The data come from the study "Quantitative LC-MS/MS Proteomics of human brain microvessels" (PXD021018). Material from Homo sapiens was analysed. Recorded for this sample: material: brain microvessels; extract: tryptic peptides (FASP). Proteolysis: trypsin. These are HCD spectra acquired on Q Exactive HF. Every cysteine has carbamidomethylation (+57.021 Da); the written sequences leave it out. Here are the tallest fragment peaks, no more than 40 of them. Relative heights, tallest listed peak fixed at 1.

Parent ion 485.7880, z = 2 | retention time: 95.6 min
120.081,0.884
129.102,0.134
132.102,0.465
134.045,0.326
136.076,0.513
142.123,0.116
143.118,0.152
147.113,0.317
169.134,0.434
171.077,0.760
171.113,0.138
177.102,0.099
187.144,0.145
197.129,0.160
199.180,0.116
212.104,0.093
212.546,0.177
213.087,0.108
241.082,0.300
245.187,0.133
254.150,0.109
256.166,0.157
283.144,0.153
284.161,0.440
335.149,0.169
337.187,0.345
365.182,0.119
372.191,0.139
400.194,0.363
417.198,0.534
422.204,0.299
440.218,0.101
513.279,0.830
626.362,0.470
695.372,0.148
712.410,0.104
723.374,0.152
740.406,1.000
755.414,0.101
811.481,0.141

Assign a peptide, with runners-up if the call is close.
RQDLLNVL [very strong]

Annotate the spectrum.
132.102	y1
400.194	b3
513.279	b4
626.362	b5
712.410	a6
723.374	b6-NH3
740.406	b6

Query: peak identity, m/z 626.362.
For m/z 626.362, the assignment is b5: the first 5 residues (RQDLL), charge 1+.

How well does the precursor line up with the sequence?
By calculation the m/z is 485.7876, which means an error of +0.7 ppm.

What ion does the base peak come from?
m/z 740.406 represents b6, namely the first 6 residues (RQDLLN), charge 1+.

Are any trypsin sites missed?
n = 1; after R1.